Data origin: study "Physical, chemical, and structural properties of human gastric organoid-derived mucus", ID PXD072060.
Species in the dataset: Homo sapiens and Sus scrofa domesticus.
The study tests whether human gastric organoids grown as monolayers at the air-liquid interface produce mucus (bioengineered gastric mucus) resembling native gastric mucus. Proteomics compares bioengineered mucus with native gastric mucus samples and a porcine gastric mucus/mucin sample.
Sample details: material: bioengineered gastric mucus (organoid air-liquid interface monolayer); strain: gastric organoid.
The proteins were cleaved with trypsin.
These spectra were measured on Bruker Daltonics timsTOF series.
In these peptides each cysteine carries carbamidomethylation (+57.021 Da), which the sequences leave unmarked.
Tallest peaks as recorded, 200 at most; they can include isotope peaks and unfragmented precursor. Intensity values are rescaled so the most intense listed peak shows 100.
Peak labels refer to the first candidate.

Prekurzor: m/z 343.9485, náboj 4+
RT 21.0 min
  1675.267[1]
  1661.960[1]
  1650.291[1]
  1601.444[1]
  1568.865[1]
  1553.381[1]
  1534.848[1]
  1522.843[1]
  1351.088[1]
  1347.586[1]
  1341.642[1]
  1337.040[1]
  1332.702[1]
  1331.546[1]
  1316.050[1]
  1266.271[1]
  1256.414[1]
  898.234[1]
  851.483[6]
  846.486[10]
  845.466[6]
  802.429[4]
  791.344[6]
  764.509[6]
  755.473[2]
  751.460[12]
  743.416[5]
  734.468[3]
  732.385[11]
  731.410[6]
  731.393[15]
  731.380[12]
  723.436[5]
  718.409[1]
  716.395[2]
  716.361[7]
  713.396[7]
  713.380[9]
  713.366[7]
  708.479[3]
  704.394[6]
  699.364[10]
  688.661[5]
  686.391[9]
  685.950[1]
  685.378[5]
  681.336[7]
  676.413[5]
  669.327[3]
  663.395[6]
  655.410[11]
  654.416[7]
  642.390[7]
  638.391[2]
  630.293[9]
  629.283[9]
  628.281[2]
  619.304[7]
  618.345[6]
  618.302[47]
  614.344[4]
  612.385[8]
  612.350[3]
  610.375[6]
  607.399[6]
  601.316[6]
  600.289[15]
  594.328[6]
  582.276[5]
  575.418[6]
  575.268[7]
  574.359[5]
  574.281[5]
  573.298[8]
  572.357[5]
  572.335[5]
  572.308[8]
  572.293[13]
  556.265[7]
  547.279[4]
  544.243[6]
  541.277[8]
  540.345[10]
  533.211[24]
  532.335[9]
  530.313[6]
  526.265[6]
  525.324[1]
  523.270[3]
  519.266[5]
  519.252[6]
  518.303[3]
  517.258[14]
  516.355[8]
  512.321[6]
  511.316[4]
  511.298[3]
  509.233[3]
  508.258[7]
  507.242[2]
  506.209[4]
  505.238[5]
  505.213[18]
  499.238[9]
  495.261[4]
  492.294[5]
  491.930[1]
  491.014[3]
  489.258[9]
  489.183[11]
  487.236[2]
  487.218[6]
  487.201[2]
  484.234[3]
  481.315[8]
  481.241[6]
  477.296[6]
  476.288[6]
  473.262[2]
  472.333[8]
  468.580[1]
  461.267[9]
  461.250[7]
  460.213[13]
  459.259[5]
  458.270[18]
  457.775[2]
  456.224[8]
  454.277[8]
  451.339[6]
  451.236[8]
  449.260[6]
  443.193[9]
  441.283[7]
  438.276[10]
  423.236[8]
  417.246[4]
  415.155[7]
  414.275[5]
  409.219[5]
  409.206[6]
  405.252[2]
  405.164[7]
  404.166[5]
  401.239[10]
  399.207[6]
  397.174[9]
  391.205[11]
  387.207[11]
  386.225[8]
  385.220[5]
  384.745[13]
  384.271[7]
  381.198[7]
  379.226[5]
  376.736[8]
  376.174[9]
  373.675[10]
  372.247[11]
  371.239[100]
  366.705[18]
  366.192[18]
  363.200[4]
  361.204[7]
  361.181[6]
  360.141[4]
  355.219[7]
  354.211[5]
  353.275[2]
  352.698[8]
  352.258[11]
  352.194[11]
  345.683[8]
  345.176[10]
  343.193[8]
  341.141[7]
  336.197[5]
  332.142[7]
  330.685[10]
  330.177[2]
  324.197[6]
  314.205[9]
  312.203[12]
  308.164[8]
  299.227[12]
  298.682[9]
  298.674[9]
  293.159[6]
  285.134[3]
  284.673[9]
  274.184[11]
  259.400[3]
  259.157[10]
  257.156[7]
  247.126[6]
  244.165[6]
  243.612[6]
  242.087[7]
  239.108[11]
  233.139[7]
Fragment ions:
y(2)	274.184
y(3)	371.239
y(4)	458.270
y(6)	642.390
y(7)	755.473
b(4)	517.258
b(5)	618.302
b(6)	731.380
b(6)^2	366.192
y(2)-17	257.156
y(3)-17	354.211
y(5)-18	511.298
b(4)-18	499.238
b(5)-18	600.289
b(6)-18	713.366
a(3)	352.194
a(4)	489.258
internal HHT	376.174
internal Q(deam)HH	404.166
internal Q(deam)HHT	505.213
b(5) iso1	619.304
b(6) iso1	732.385
Putative peptide: IQ(deam)HHTLLASPVR (fairly high, 90%)
Modified residues: deamidation on Q2; Calculated mass: 1371.7623 Da; Precursor error: +1.9 ppm; Explained intensity: 24%; Bond coverage: 6 of 11; Protein's organism: Bos taurus; Neutral mass: 1371.765 Da; Residues whose order the peaks leave open: I1-H4, L7-A8, V11-R12